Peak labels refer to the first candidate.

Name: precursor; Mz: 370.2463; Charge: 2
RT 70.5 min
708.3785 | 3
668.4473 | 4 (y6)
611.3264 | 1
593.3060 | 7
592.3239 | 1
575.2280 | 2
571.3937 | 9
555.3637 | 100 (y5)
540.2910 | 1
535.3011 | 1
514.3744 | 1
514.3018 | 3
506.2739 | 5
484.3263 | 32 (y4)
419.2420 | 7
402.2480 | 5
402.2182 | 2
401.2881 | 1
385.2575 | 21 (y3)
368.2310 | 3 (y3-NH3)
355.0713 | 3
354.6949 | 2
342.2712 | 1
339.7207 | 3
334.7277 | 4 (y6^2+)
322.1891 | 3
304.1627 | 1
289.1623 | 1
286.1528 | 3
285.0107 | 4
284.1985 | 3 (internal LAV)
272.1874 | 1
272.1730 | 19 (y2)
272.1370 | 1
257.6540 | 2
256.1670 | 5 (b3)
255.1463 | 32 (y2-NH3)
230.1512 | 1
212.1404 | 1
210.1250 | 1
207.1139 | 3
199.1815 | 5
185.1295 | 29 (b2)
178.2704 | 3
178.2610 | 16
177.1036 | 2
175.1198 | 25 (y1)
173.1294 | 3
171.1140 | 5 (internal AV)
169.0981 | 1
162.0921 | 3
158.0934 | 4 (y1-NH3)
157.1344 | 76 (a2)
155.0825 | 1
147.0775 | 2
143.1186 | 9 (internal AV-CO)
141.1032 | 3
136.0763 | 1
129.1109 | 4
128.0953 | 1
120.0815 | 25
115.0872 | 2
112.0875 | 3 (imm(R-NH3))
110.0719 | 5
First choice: ALAVIPR
Confidence: 0.85
Lower-ranked matches: ALAVLPR (0.15)
Leucine and isoleucine cannot be told apart here.
Share of listed intensity explained: 70% | Residues whose order the peaks leave open: none

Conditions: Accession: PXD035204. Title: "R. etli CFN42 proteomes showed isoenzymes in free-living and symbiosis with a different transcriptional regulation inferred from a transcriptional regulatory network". This one is from Rhizobium etli CFN 42. The sample: strain: CFN42; material: bacteroids from root nodules; setting: symbiosis with Phaseolus vulgaris; time: 18 days post-inoculation. Enzyme used for proteolysis: trypsin. How were the spectra acquired? On LTQ, using HCD.